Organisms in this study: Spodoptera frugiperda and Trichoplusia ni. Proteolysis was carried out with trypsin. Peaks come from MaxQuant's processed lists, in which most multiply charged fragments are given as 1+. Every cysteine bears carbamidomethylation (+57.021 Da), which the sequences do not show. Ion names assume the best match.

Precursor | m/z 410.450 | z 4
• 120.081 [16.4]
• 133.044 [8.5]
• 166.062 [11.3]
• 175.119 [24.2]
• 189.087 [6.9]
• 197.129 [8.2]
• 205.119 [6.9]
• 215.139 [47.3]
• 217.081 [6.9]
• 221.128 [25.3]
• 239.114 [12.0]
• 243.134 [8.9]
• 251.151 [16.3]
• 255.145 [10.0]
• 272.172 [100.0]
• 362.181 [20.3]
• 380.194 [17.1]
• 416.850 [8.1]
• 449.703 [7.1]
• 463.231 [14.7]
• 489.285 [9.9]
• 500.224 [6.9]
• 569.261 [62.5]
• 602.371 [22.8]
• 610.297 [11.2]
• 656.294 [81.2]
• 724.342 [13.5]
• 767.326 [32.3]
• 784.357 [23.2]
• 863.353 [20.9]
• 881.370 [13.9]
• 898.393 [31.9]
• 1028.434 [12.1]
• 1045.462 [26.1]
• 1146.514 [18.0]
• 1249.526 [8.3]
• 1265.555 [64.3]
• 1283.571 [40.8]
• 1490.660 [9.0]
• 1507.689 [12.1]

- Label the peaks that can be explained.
  120.081 = imm(F), 133.044 = imm(C(cam)), 175.119 = y(1), 205.119 = y(3)++, 215.139 = a(2), 239.114 = HT internal, 243.134 = b(2), 251.151 = IH internal, 255.145 = y(2)-NH3, 272.172 = y(2), 362.181 = EIH-H2O internal, 380.194 = EIH internal, 449.703 = y(7)++, 500.224 = HTFN internal, 569.261 = y(4), 656.294 = y(5), 767.326 = y(6)-NH3, 784.357 = y(6), 881.370 = y(7)-NH3, 898.393 = y(7), 1028.434 = y(8)-NH3, 1045.462 = y(8), 1146.514 = y(9), 1265.555 = y(10)-H2O, 1283.571 = y(10), 1507.689 = y(12)-H2O

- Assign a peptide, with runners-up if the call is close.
  LEIHTFNQSCHPR (99%)

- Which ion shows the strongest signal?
  The peak at m/z 272.172 is assigned to y(2), which represents the last 2 residues (PR), charge 1+.

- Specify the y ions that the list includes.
  y1, y2, y3, y4, y5, y6, y7, y8, y9 and y10.

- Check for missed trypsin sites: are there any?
  No site was missed.